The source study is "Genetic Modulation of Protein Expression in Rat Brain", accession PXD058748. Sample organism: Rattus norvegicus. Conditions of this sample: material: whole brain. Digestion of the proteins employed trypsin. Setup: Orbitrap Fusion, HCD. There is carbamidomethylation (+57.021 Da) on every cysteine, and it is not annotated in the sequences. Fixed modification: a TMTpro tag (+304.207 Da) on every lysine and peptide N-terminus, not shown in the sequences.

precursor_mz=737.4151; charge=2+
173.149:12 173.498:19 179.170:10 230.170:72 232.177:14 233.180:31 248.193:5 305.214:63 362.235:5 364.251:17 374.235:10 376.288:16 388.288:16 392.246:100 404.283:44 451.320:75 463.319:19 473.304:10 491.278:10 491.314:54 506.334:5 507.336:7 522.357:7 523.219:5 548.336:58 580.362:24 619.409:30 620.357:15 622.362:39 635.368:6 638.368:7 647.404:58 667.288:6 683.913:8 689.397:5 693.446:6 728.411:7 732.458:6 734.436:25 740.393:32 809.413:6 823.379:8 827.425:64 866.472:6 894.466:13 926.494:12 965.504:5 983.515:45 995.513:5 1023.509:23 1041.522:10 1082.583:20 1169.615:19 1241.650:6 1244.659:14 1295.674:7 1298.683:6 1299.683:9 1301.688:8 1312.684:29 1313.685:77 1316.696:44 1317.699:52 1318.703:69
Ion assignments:
y(1)+ +K	451.320
y(2)+ +E	580.362
y(3)+ +C	740.393
y(4)+ +S	827.425
y(5)+ +V	926.494
y(6)+ +G	983.515
y(7)+ +V	1082.583
b(1)+ +S	392.246
b(2)+ +V	491.314
b(3)+ +G	548.336
b(4)+ +V	647.404
b(5)+ +S	734.436
b(6)+ +C	894.466
b(7)+ +E	1023.509
y(4)-H2O+	809.413
y(6)-H2O+	965.504
b(2)-H2O+	473.304
a(1)+	364.251
a(2)+	463.319
a(4)+	619.409
a(6)+	866.472
a(7)+	995.513
precursor-H2O++	728.411
intact tag	305.214
Interpretation: SVGVSCEK, probability 99%
PTMs: only the fixed ones
Molecular formula: C50[13C]14H110N12[15N]4O20S
Matched intensity: 51%
Bond coverage: 7 of 7
From protein: G-protein coupled receptor-associated sorting protein 1 (Gprasp1, Q920R4)
Position in protein: 530-537
Measured neutral mass: 1472.816 Da
Stretches of unproven order: none